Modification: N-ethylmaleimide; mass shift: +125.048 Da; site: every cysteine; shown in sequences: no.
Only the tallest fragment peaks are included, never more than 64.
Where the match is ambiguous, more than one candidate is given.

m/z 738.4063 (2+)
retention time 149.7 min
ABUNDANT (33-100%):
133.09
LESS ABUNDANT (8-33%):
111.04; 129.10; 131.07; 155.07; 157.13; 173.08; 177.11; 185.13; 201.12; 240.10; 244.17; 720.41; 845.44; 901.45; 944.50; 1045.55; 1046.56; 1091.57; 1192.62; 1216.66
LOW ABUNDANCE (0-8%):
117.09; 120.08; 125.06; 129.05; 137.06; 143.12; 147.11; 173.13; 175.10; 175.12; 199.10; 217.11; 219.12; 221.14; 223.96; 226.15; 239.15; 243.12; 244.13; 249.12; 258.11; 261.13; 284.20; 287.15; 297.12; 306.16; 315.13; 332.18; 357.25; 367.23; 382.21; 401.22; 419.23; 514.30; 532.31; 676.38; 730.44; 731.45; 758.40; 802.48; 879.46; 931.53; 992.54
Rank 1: ALVTFVSSQDALPK (0.99)
Modifications: none; Chemical formula: C67H110N16O21; Calculated mass: 1474.8031 Da; Precursor mass error: -3.5 ppm; Cleavages seen: 9 of 13
Fragment ions: 147.11 y1 | 244.17 y2 | 357.25 y3 | 758.40 y7 | 845.44 y8 | 944.50 y9 | 1091.57 y10 | 1192.62 y11 | 185.13 b2 | 284.20 b3 | 532.31 b5 | 129.10 y1-H2O | 226.15 y2-H2O | 367.23 b4-H2O | 514.30 b5-H2O | 157.13 a2 | 315.13 internal-QDA | 120.08 imm. F

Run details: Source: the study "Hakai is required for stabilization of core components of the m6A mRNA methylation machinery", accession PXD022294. This one is from Drosophila melanogaster. Recorded for this sample: strain: S2R+; material: cells; genotype: control knockdown (lacZ dsRNA). Digest: trypsin. Spectra were acquired by HCD fragmentation; the instrument was Q Exactive Plus.